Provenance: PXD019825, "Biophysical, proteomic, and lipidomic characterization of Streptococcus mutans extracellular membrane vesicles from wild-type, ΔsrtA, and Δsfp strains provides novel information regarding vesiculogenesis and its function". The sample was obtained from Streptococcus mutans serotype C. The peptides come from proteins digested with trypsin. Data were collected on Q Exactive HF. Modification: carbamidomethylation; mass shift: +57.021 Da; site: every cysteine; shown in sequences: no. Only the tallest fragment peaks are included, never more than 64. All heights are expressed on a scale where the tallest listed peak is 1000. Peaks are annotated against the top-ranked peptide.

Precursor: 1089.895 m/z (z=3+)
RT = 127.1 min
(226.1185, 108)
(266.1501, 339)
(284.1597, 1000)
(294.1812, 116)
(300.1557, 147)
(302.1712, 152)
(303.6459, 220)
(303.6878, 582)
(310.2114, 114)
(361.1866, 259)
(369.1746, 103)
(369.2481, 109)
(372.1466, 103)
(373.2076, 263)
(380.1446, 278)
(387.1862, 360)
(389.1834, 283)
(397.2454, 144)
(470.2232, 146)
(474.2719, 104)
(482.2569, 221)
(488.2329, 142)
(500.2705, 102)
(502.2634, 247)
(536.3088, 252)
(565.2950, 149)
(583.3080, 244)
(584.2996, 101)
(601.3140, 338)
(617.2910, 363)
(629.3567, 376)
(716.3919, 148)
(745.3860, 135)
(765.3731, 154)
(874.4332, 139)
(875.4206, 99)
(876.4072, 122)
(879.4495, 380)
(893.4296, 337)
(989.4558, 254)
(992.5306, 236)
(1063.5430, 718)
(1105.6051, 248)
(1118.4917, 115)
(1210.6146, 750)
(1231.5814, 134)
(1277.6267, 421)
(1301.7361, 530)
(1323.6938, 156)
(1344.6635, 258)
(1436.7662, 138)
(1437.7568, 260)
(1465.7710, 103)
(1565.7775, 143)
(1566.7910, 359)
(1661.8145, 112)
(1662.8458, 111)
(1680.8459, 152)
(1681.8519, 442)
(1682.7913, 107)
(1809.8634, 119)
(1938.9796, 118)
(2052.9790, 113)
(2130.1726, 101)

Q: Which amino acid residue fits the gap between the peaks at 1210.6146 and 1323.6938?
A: The distance between the peaks is 113.0792, which fits the residue mass of leucine or isoleucine (L/I), 113.0841.

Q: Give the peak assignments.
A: internal-PAG (226.1185), b3-H2O (284.1597), y2 (294.1812), internal-IAD (300.1557), b3 (302.1712), internal-TSIA (373.2076), internal-SIAD (387.1862), internal-PAGY (389.1834), b4-H2O (397.2454), internal-PAGYI (502.2634), y4 (536.3088), b6-H2O (583.3080), b6 (601.3140), internal-PAGYID (617.2910), y6 (765.3731), y7-H2O (875.4206), y7-NH3 (876.4072), y7 (893.4296), y9 (1063.5430), y10 (1210.6146), y22(2+) (1277.6267), y11 (1323.6938), y12 (1436.7662), y14-H2O (1662.8458), y14 (1680.8459), y15 (1809.8634), y17 (2052.9790)

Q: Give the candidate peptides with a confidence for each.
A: ITSIADIPAGYIDKEN(+0.98)ELIFGIQNDELFK (high, 90%)

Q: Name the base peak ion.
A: m/z 284.1597, ion b3-H2O, the first 3 residues (ITS), charge 1+ after loss of water.

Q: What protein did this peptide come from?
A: Formate acetyltransferase (pfl, Q59934), residues 79 to 107.

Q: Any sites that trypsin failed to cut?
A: 1, C-terminal to K14.

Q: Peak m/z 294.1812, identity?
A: m/z: 294.1812 | Ion: y2 | Description: the last 2 residues (FK), charge 1+